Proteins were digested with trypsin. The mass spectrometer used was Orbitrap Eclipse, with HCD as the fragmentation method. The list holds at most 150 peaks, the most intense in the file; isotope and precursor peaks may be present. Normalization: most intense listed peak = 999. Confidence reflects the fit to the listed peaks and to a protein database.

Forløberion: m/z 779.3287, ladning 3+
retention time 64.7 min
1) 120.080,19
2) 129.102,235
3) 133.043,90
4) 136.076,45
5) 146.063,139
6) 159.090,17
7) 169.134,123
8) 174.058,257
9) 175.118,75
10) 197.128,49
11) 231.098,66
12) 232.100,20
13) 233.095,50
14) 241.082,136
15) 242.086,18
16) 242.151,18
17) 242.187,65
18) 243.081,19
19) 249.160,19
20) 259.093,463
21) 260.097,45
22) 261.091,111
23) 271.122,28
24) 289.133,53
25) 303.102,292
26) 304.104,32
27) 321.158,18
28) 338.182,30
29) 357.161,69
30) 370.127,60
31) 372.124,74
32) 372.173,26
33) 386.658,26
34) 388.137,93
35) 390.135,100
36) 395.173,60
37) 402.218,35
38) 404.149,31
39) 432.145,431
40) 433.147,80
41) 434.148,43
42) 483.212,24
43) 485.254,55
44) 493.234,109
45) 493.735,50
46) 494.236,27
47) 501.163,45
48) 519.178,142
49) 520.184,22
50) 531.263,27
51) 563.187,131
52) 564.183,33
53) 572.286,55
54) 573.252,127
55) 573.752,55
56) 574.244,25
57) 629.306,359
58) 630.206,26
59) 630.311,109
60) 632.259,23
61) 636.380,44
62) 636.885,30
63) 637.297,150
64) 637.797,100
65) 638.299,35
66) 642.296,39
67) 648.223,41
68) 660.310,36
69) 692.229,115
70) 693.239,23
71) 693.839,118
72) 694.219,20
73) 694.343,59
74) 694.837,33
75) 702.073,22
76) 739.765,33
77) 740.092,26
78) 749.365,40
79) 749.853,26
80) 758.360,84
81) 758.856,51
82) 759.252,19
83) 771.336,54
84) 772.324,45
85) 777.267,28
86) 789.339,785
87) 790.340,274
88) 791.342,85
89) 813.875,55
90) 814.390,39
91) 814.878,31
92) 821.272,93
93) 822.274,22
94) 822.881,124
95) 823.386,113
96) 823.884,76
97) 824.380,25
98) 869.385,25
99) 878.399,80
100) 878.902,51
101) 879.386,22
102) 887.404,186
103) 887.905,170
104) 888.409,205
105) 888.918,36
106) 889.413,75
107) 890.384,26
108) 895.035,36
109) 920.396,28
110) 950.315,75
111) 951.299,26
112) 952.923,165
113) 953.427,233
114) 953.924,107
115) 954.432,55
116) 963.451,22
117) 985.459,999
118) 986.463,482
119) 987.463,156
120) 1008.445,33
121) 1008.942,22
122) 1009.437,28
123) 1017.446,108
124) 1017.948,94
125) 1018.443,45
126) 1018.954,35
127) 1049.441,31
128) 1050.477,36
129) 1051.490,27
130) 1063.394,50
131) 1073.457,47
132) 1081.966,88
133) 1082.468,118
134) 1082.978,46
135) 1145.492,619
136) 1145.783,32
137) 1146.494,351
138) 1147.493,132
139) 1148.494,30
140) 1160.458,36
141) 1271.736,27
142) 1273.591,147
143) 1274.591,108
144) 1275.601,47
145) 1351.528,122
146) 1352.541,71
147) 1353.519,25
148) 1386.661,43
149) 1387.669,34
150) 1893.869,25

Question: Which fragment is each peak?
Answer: 175.118 -> y1+ +R | 338.182 -> y2+ +Y | 485.254 -> y3+ +F | 572.286 -> y4+ +S | 629.306 -> y5+ +G | 789.339 -> y6+ +C(cam) | 395.173 -> y6++ | 888.409 -> y7+ +V | 985.459 -> y8+ +P | 493.234 -> y8++ | 1145.492 -> y9+ +C(cam) | 573.252 -> y9++ | 1273.591 -> y10+ +K | 637.297 -> y10++ | 1386.661 -> y11+ +L | 693.839 -> y11++ | 758.360 -> y12++ +E | 822.881 -> y13++ +E | 887.404 -> y14++ +E | 952.923 -> y15++ +M | 1017.446 -> y16++ +E | 1081.966 -> y17++ +E | 174.058 -> b1+ +(ac)-M | 303.102 -> b2+ +E | 432.145 -> b3+ +E | 563.187 -> b4+ +M | 692.229 -> b5+ +E | 821.272 -> b6+ +E | 950.315 -> b7+ +E | 1063.394 -> b8+ +L | 1351.528 -> b10+ +KC(cam) | 321.158 -> y2-NH3+ | 386.658 -> y6-NH3++ | 749.853 -> y12-NH3++ | 813.875 -> y13-H2O++ | 878.399 -> y14-H2O++ | 1008.445 -> y16-H2O++ | 1073.457 -> y17-NH3++ | 146.063 -> a1+ | 404.149 -> a3+ | 169.134 -> internal PV-CO | 197.128 -> internal PV | 231.098 -> internal EE-CO | 233.095 -> internal EM-CO | 241.082 -> internal EE-H2O | 242.187 -> internal LK | 243.081 -> internal EM-H2O | 259.093 -> internal EE | 261.091 -> internal EM | 289.133 -> internal KC(cam) | 357.161 -> internal C(cam)PV | 370.127 -> internal EEE-H2O | 372.124 -> internal EEM-H2O | 388.137 -> internal EEE | 390.135 -> internal EEM | 402.218 -> internal LKC(cam) | 519.178 -> internal EEME | 531.263 -> internal ELKC(cam) | 120.080 -> imm F | 133.043 -> imm C(cam) | 136.076 -> imm Y | 232.100 -> internal EE-CO isotope | 242.086 -> internal EE-H2O isotope | 260.097 -> internal EE isotope | 304.104 -> b2+ isotope | 433.147 -> b3+ isotope | 434.148 -> b3+ 2nd isotope | 493.735 -> y8++ isotope | 494.236 -> y8++ 2nd isotope | 520.184 -> internal EEME isotope | 573.752 -> y9++ isotope | 630.311 -> y5+ isotope | 637.797 -> y10++ isotope | 638.299 -> y10++ 2nd isotope | 693.239 -> b5+ isotope | 694.343 -> y11++ isotope | 758.856 -> y12++ isotope | 790.340 -> y6+ isotope | 791.342 -> y6+ 2nd isotope | 822.274 -> b6+ isotope | 823.386 -> y13++ isotope | 823.884 -> y13++ 2nd isotope | 824.380 -> y13++ 3rd isotope | 878.902 -> y14-H2O++ isotope | 887.905 -> y14++ isotope | 889.413 -> y7+ isotope | 953.427 -> y15++ isotope | 953.924 -> y15++ 2nd isotope | 954.432 -> y15++ 3rd isotope | 986.463 -> y8+ isotope | 987.463 -> y8+ 2nd isotope | 1008.942 -> y16-H2O++ isotope | 1009.437 -> y16-H2O++ 2nd isotope | 1017.948 -> y16++ isotope | 1018.443 -> y16++ 2nd isotope | 1082.468 -> y17++ isotope | 1082.978 -> y17++ 2nd isotope | 1146.494 -> y9+ isotope | 1147.493 -> y9+ 2nd isotope | 1148.494 -> y9+ 3rd isotope | 1274.591 -> y10+ isotope | 1275.601 -> y10+ 2nd isotope | 1352.541 -> b10+ isotope | 1387.669 -> y11+ isotope

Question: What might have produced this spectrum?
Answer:
* (ac)-MEEMEEELKC(cam)PVC(cam)GSFYR	0.99

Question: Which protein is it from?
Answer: E3 ubiquitin-protein ligase TRIM9 (TRIM9, Q9C026), residues 1 to 18.

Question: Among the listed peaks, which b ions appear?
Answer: b1, b2, b3, b4, b5, b6, b7, b8 and b10.

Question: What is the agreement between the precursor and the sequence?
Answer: Against the calculated m/z of 779.3282, the error is +0.6 ppm.

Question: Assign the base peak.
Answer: m/z 985.459 is identified as y8+, representing the last 8 residues (PVCGSFYR), charge 1+.